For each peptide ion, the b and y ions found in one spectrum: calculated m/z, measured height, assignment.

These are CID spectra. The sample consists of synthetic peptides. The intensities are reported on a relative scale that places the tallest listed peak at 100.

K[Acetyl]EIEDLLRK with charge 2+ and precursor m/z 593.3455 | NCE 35
  886.536 : 100 <y7>
  529.382 : 65 <y4>
  773.452 : 58 <y6>
  300.155 : 44 <b2>
  644.409 : 43 <y5>
  413.239 : 32 <b3>
  657.309 : 27 <b5>
  1039.578 : 25 <b8>
  520.293 : 24 <b8++>
  271.645 : 16 <b4++>
  416.298 : 15 <y3>
  542.282 : 14 <b4>
  1015.578 : 13 <y8>
  303.214 : 12 <y2>
  770.393 : 6 <b6>
  883.477 : 6 <b7>
  443.771 : 5 <y7++>
  508.293 : 2 <y8++>
  387.229 : 1 <y6++>

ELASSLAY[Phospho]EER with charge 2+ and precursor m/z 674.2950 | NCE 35
  747.271 : 100 <y5>
  553.232 : 65 <y9++>
  860.355 : 38 <y6>
  947.387 : 34 <y7>
  1034.419 : 27 <y8>
  1105.456 : 24 <y9>
  433.204 : 19 <y3>
  517.713 : 14 <y8++>
  601.319 : 13 <b6>
  304.162 : 10 <y2>
  314.171 : 5 <b3>
  430.681 : 5 <y6++>
  488.235 : 5 <b5>
  1173.471 : 5 <b10>
  243.134 : 4 <b2>
  915.386 : 4 <b8>
  401.203 : 3 <b4>
  474.197 : 3 <y7++>
  1044.429 : 3 <b9>
  374.139 : 2 <y5++>
  1218.540 : 1 <y10>

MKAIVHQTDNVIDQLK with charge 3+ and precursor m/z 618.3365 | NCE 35
  797.433 : 100 <y14++>
  861.481 : 15 <y15++>
  655.839 : 14 <y11++>
  761.915 : 12 <y13++>
  705.373 : 11 <y12++>
  829.478 : 8 <y7>
  503.282 : 7 <y4>
  260.197 : 6 <y2>
  680.391 : 6 <b6>
  733.377 : 6 <b13++>
  1045.552 : 6 <y9>
  388.255 : 5 <y3>
  512.766 : 5 <b9++>
  543.332 : 4 <b5>
  569.787 : 4 <b10++>
  675.864 : 4 <b12++>
  715.435 : 4 <y6>
  944.505 : 4 <y8>
  404.729 : 3 <b7++>
  587.309 : 3 <y10++>
  853.948 : 3 <b15++>
  331.180 : 2 <b3>
  444.264 : 2 <b4>
  455.252 : 2 <b8++>
  1173.611 : 2 <y10>
  808.450 : 1 <b7>

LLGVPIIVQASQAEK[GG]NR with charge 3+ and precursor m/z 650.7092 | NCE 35
  784.431 : 100 <y13++>
  862.476 : 32 <y15++>
  383.265 : 7 <b4>
  227.175 : 4 <b2>
  284.197 : 4 <b3>
  919.018 : 3 <y16++>
  622.821 : 1 <y10++>
  833.965 : 1 <y14++>

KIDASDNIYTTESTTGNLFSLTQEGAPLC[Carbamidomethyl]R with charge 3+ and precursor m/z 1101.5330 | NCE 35
  545.286 : 100 <y4>
  1379.656 : 78 <b26++>
  1080.011 : 51 <b20++>
  673.345 : 33 <y6>
  1315.627 : 31 <b24++>
  1031.494 : 30 <y9>
  962.960 : 23 <b18++>
  1231.610 : 21 <y11>
  802.388 : 19 <y7>
  1020.500 : 19 <b9>
  1344.138 : 19 <b25++>
  803.406 : 16 <y14++>
  1251.106 : 15 <b23++>
  616.324 : 14 <y5>
  930.446 : 14 <y8>
  932.965 : 13 <y17++>
  857.436 : 11 <b8>
  1484.725 : 11 <b28++>
  1144.578 : 10 <y10>
  1351.638 : 10 <b12>
  976.481 : 9 <y18++>
  1136.553 : 9 <b21++>
  1142.050 : 9 <y21++>
  1223.581 : 9 <y22++>
  1378.678 : 8 <y12>
  1036.495 : 7 <b19++>
  1121.547 : 7 <b10>
  1280.123 : 7 <y23++>
  1564.740 : 7 <b29++>
  831.917 : 6 <y15++>
  1222.595 : 6 <b11>
  1539.717 : 6 <b14>
  882.441 : 5 <y16++>
  906.418 : 5 <b17++>
  1428.183 : 5 <b27++>
  1438.670 : 5 <b13>
  689.843 : 4 <y12++>
  1091.526 : 4 <y20++>
  1187.076 : 4 <b22++>
  1394.658 : 4 <y25++>
  561.277 : 3 <b10++>
  572.793 : 3 <y10++>
  744.352 : 3 <b7>
  1438.174 : 3 <y26++>
  1640.765 : 3 <b15>
  1697.786 : 3 <b16>
  448.234 : 2 <y3>
  746.385 : 2 <y13++>
  849.397 : 2 <b16++>
  1473.693 : 2 <y27++>
  1491.762 : 2 <y13>
  1587.748 : 2 <y29++>
  1662.827 : 2 <y15>
  1924.913 : 2 <b18>
  510.753 : 1 <b9++>
  676.322 : 1 <b12++>
  770.362 : 1 <b14++>
  820.886 : 1 <b15++>
  1041.002 : 1 <y19++>
  1605.805 : 1 <y14>
  1763.875 : 1 <y16>